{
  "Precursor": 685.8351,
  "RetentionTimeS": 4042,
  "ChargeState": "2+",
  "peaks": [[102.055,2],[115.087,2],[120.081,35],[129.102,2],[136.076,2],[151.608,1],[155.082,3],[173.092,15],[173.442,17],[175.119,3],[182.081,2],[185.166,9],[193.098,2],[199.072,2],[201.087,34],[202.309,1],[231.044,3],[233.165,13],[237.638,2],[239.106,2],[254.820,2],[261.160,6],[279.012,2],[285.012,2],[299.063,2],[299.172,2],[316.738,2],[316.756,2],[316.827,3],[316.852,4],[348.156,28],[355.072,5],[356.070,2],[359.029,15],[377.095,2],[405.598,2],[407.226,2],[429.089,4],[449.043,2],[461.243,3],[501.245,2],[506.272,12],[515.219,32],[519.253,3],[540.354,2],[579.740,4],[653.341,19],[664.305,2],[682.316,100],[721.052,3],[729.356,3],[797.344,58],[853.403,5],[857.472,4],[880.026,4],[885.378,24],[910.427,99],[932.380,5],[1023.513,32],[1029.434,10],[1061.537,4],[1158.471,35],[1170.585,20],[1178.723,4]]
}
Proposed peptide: AEFIIDTRDAGY
Chance of being right: 99%
Theoretical neutral mass: 1369.6514 Da | Intensity explained: 63% | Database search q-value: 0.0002 | Measured neutral mass: 1369.656 Da | Order not shown by the fragments: A1-E2, T7-D9
Peaks accounted for:
182.081,y1+
239.106,y2+
682.316,y6+
797.344,y7+
910.427,y8+
1023.513,y9+
1170.585,y10+
201.087,b2+
348.156,b3+
461.243,b4+
1061.537,b9+
664.305,y6-H2O+
173.092,a2+
233.165,FI-CO internal
261.160,FI internal
102.055,Imm-E
120.081,Imm-F
136.076,Imm-Y

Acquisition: Organism: Homo sapiens. The peptides under study were measured in the absence of a protease digestion step. Data acquired on Orbitrap Fusion.